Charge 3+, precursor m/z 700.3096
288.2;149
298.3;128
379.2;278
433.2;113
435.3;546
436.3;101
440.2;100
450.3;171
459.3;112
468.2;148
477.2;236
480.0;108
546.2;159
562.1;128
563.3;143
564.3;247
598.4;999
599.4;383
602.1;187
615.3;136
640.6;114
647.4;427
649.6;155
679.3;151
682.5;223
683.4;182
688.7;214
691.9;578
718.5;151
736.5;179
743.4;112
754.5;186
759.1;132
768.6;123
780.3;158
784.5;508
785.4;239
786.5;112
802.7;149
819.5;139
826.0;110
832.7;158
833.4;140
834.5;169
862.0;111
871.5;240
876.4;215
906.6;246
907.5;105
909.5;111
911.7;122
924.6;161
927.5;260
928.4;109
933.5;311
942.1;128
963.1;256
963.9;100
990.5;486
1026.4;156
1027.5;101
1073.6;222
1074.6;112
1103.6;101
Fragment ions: y2 288.2, b4 433.2, y3 435.3, y3 isotope 436.3, y7^2+ 480.0, b5-H2O 546.2, b5 564.3, y4 598.4, y4 isotope 599.4, b6 679.3, y12^2+ 768.6, b7 780.3, y5 784.5, y5 isotope 785.4, y6 871.5, b15^2+ 906.6, b8 927.5, b8 isotope 928.4, y15^2+ 942.1, b16^2+ 963.1, b9 1026.4, b9 isotope 1027.5, y8 1073.6, y8 isotope 1074.6
Top hit: DTDTMDTFVDSSWYFLR, firm
Formula: C94H131N21O32S | Theoretical neutral mass: 2097.8990 Da | Share of listed intensity explained: 45% | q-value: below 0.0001 | Species: Cutibacterium granulosum | Measured neutral mass: 2097.907 Da | Residues whose order the peaks leave open: D1-T2, D3-T4

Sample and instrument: Sample species: Cutibacterium granulosum DSM 20700. Proteins were proteolysed with trypsin. MS/MS on Orbitrap Fusion Lumos, fragmentation by CID. Fragment m/z values are accurate only to about 0.5.